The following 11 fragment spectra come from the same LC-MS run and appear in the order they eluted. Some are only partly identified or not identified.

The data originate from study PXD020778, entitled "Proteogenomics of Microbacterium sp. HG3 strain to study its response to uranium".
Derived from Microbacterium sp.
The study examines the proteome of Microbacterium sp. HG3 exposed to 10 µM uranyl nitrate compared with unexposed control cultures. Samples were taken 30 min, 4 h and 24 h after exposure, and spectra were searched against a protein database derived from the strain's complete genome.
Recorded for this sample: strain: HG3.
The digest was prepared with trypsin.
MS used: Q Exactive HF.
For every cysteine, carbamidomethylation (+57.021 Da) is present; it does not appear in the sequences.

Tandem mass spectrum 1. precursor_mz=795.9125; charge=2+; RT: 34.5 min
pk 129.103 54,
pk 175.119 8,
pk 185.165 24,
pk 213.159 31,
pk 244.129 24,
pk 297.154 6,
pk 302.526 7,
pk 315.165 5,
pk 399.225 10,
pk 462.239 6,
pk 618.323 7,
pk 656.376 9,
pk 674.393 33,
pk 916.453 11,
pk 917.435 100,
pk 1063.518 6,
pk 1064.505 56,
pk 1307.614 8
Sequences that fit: {"VLADKFPSDTNVQR isolated at M+1": "good, 85%"}
Measured neutral mass: 1589.810 Da (M+1 peak); Stretches of unproven order: V1-L2, A3-D4, P7-Q13
Annotation: 175.119 = y1, 916.453 = y8, 1063.518 = y9, 213.159 = b2, 399.225 = b4, 674.393 = b6, 656.376 = b6-H2O, 185.165 = a2, 315.165 = internal-ADK, 462.239 = internal-ADKF

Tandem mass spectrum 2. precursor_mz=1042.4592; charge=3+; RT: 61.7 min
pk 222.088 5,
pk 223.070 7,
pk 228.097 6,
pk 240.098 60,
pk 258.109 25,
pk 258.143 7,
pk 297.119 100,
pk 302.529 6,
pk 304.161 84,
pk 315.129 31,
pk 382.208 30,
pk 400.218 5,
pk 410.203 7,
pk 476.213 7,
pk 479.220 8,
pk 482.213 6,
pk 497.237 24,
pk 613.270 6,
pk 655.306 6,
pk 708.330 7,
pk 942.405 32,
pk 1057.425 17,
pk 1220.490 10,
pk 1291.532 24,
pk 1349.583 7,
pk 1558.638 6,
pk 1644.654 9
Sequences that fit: not identified
Measured neutral mass: 3124.356 Da
Part of the spectrum fits: EQGLSGTAFSPYELSHEAYDNTNHGDER, 3+, precursor 1042.12. Ions: 258.109 = b2, 304.161 = y2, 315.129 = b3, 476.213 = y4, 613.270 = y5, 942.405 = y8, 1057.425 = y9, 1220.490 = y10, 1291.532 = y11, 1644.654 = y14

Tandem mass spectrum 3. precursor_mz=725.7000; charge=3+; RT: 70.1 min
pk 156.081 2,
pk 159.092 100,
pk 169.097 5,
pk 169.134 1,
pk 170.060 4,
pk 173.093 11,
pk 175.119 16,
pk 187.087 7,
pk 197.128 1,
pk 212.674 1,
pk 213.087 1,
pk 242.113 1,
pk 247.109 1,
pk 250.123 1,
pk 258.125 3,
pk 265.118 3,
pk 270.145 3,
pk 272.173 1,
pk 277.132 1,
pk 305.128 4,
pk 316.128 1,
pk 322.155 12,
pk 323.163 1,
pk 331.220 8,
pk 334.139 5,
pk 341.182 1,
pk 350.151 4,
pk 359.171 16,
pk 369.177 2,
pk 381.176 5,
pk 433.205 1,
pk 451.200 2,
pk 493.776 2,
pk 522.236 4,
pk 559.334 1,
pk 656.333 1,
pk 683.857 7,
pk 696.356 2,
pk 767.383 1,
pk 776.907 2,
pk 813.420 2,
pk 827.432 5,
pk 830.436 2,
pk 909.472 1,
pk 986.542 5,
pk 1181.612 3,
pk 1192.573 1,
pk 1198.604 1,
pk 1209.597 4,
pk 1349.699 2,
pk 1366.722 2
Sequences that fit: {"TAWYTSVPAPDGVAAEVERR": "fair, 70%", "TAWYTSVPAPDGVAAEIDRR": "speculative, 20%"}
More than one peptide fits the precursor and some of the fragments.
Measured neutral mass: 2174.078 Da
Annotation, assuming the first: 175.119 = y1, 331.220 = y2, 559.334 = y4, 830.436 = y7, 986.542 = y9, 493.776 = y9^2, 1198.604 = y11, 1366.722 = y13, 683.857 = y13^2, 776.907 = y15^2, 827.432 = y16^2, 173.093 = b2, 359.171 = b3, 522.236 = b4, 813.420 = y7-NH3, 1349.699 = y13-NH3, 169.097 = internal-PA, 169.134 = internal-VP-CO, 197.128 = internal-VP, 213.087 = internal-PD, 247.109 = internal-YT-H2O, 258.125 = internal-AW, 265.118 = internal-YT, 322.155 = internal-WY-CO, 350.151 = internal-WY, 369.177 = internal-PDGV, 381.176 = internal-PAPD, 451.200 = internal-WYT, 159.092 = imm(W)

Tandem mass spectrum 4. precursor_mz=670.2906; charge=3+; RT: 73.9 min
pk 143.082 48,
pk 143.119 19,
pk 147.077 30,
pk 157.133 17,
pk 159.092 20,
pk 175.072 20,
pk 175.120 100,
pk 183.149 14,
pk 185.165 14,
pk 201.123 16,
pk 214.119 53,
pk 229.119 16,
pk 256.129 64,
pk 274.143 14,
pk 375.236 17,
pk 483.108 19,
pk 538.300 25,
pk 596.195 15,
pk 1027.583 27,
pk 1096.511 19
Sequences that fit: unknown
Measured neutral mass: 2007.850 Da

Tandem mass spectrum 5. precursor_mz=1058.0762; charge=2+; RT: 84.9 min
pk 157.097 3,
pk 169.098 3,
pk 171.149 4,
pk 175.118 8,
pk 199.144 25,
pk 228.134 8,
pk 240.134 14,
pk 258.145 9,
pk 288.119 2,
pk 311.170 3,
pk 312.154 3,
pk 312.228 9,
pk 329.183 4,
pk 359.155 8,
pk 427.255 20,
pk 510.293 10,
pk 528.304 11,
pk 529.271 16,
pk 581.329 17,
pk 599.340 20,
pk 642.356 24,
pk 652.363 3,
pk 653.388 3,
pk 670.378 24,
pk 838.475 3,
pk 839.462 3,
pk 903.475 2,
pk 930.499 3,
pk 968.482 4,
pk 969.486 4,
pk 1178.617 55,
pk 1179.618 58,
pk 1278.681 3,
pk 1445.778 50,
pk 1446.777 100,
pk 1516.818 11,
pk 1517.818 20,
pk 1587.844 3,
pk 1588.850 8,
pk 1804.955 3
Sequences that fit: no peptide assigned
Measured neutral mass: 2114.138 Da

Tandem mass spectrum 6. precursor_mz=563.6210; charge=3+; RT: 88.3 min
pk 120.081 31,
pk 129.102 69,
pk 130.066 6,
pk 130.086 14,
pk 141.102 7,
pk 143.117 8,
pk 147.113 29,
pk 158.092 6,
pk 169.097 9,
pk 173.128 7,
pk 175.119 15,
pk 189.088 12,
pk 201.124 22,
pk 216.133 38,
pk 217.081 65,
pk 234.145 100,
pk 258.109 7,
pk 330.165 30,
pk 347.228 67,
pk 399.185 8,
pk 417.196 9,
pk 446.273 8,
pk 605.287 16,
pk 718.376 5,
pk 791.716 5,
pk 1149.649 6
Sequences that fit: unassigned
Measured neutral mass: 1687.841 Da

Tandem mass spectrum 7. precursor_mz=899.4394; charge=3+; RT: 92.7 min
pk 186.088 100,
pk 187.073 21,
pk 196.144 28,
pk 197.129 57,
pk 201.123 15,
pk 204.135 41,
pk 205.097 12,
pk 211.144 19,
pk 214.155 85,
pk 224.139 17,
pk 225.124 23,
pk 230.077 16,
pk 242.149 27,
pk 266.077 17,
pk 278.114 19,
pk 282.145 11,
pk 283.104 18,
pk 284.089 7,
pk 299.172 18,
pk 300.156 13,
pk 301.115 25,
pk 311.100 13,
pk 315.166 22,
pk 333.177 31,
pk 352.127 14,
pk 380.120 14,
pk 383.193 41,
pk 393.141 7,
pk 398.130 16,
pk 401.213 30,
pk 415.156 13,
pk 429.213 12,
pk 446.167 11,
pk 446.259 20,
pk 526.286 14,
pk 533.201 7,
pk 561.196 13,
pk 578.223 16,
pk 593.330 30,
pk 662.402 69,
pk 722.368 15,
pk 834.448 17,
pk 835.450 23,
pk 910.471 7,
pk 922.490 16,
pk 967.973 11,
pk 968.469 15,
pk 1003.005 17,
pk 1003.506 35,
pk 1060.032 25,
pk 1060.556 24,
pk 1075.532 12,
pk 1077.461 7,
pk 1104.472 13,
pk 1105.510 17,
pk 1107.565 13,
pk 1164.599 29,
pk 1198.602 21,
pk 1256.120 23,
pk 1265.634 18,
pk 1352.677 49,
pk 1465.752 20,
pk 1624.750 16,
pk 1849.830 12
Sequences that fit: none found
Measured neutral mass: 2695.296 Da
Part of the spectrum fits: QLGFSDDQFGHISTGGGASLEFLEGK, 3+, precursor 899.77. Ions: 204.135 = y2, 242.149 = b2, 299.172 = b3, 333.177 = y3, 446.259 = y4, 593.330 = y5, 722.368 = y6, 835.450 = y7, 922.490 = y8, 1107.565 = y11, 1265.634 = y13, 1352.677 = y14, 1465.752 = y15

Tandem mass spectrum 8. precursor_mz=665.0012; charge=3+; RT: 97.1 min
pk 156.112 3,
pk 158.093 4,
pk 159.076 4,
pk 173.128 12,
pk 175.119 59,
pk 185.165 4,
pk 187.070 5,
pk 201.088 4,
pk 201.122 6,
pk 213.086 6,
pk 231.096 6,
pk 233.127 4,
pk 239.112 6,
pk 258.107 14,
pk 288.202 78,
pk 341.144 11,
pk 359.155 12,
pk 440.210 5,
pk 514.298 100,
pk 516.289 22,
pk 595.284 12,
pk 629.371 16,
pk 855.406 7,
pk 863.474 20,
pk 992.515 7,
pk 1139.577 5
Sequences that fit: not identified
Measured neutral mass: 1991.982 Da
Part of the spectrum fits: THNLEPYFESFINNLR, 3+, precursor 665.33. Ions: 175.119 = y1, 239.112 = b2, 288.202 = y2, 516.289 = y4, 595.284 = b5, 629.371 = y5, 863.474 = y7, 992.515 = y8, 1139.577 = y9

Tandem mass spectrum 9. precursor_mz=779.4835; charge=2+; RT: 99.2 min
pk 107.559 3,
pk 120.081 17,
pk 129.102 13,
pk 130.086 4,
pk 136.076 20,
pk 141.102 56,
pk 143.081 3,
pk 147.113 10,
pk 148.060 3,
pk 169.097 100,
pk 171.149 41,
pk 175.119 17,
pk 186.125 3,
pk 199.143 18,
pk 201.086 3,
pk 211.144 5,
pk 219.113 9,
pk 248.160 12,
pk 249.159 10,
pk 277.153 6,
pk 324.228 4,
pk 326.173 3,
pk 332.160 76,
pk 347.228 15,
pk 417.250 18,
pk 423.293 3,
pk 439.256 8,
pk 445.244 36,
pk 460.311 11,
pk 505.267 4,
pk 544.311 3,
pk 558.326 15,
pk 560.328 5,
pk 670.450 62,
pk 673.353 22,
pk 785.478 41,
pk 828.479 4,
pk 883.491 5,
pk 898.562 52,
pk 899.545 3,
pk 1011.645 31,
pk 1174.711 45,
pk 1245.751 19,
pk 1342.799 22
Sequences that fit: no peptide assigned
Measured neutral mass: 1556.952 Da

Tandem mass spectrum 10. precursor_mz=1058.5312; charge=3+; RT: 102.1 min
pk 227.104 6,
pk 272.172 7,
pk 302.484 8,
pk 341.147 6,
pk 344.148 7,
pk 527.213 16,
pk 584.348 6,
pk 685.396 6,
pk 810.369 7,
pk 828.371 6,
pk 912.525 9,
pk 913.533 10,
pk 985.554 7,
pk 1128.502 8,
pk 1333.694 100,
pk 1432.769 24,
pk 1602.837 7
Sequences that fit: {"DPQGESTITAQVIDDAVVPEFQFTPSKPR isolated at M+1": "good, 90%"}
Measured neutral mass: 3172.572 Da (M+1 peak); Stretches of unproven order: D1-Q3, G4-E5, S6-I8, T9-Q11, V12-D15, A16-V17, P19-F23, P25-K27, P28-R29
Annotation: 272.172 = y2, 584.348 = y5, 685.396 = y6, 1333.694 = y11, 1432.769 = y12, 1602.837 = y14, 341.147 = b3, 527.213 = b5, 828.371 = b8, 1128.502 = b11, 810.369 = b8-H2O, 227.104 = internal-PE

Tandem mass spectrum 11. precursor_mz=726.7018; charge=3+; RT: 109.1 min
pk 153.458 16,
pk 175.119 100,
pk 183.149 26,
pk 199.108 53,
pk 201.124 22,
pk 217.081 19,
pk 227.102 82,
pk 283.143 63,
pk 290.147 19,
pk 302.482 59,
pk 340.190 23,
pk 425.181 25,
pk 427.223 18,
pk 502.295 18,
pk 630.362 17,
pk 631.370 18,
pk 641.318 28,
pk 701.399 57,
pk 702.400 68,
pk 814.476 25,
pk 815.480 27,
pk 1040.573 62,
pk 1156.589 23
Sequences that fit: unidentified
Measured neutral mass: 2177.084 Da